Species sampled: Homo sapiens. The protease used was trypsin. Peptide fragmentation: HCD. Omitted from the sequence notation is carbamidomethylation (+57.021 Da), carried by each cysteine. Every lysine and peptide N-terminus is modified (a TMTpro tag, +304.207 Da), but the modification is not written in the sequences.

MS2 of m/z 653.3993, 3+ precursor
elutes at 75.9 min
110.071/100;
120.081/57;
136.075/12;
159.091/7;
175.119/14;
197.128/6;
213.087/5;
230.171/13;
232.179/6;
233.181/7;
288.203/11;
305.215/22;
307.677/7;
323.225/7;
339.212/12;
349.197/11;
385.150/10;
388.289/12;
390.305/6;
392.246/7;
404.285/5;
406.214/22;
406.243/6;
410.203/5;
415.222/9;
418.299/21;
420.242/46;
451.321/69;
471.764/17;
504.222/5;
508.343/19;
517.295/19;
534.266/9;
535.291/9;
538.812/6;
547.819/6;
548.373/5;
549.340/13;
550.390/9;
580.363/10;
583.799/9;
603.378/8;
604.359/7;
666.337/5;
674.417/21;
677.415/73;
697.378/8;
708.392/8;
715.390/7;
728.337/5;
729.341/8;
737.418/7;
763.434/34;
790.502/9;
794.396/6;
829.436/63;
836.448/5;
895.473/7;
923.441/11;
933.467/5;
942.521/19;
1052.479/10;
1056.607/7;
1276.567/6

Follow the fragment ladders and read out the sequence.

Given a precursor m/z of 653.3993 and a charge of 3+, the neutral mass equals 1957.176 Da.

y series (read from the C-terminus; start 19.018, water plus a proton):
y1 451.321: +432.303 = K(+304.21)
y2 580.363: +129.042 = E
y3 677.415: +97.052 = P
y4 790.502: +113.087 = L/I
Delta mass, final y ion to intact peptide (MH+): 1167.68 = a stretch that the mass alone does not identify

We read the b series from the N-terminus, starting from a proton (1.007):
b1 420.242: +419.235 = D with the terminal +304.21
b2 517.295: +97.053 = P
b4 715.390: +198.095 = a gap that fits P + T (order open)
b5 829.436: +114.046 = N
b6 942.521: +113.085 = L/I

Across the two ladders, b 942.521 to the complement of y 790.502: 226.17 = perhaps L/I + L/I

Reading, N- to C-terminus: DP[198.095 Da]NL[226.17 Da]LPEK (unresolved stretches are given as masses). Any L could be I.

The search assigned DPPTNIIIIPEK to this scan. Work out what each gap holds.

Gap 198.095 -> PT (198.100)
Gap 226.17 -> II (226.168)
The whole peptide comes to 1957.175 Da, against 1957.176 measured.

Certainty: 99%
Marked peaks:
  677.415 y3
  451.321 y1
  829.436 b5
  420.242 b1
  305.215 whole tag
  517.295 b2
  942.521 b6
  339.212 y3^2
  580.363 y2
  790.502 y4
  697.378 b4-H2O
  715.390 b4
  392.246 a1
  410.203 int. PPTN